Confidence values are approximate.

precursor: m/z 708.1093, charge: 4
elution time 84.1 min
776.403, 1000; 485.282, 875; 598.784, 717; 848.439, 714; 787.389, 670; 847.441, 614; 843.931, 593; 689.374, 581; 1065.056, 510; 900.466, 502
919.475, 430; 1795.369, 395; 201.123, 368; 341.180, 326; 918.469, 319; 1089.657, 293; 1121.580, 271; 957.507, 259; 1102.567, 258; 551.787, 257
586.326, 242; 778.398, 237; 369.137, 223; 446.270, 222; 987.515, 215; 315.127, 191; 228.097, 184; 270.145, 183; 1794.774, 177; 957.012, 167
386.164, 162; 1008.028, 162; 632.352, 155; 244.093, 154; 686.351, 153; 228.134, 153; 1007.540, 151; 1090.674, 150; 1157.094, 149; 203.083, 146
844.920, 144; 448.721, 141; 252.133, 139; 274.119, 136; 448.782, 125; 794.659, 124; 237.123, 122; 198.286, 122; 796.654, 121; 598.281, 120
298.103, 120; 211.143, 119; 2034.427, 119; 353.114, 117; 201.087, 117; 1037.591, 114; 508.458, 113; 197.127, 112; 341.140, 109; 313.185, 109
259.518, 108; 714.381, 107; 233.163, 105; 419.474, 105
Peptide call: ANEAMAIDTLLISDELFRHQDVATR
P(correct): 98%
Mods: none
Chemical formula: C121H197N35O41S
Error: -1.6 ppm
Share of listed intensity explained: 29%
Bond coverage: 12 of 24
Protein match: Protein pelota homolog (PELO, Q9BRX2)
Organism: Homo sapiens
Neutral mass: 2828.408 Da
Ions assigned:
mz,ion
274.119,internal AMA
298.103,b3-NH3
315.127,b3
369.137,b4-NH3
386.164,b4
446.270,y4
686.351,y11++
778.398,y13-H2O++
787.389,y13++
843.931,y14++
900.466,y15++
957.012,y16++
957.507,y16++ 13C
1007.540,y17++
1065.056,y18++
1121.580,y19++
1157.094,y20++

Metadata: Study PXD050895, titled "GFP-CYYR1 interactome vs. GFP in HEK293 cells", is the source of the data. In terms of species, the sample is from Homo sapiens. Sample details: strain: HEK293; material: cell lysate; extract: GFP-Trap affinity pull-down. Protein cleavage by trypsin. Mass spectrometer: Q Exactive HF-X. Fragmentation method: HCD.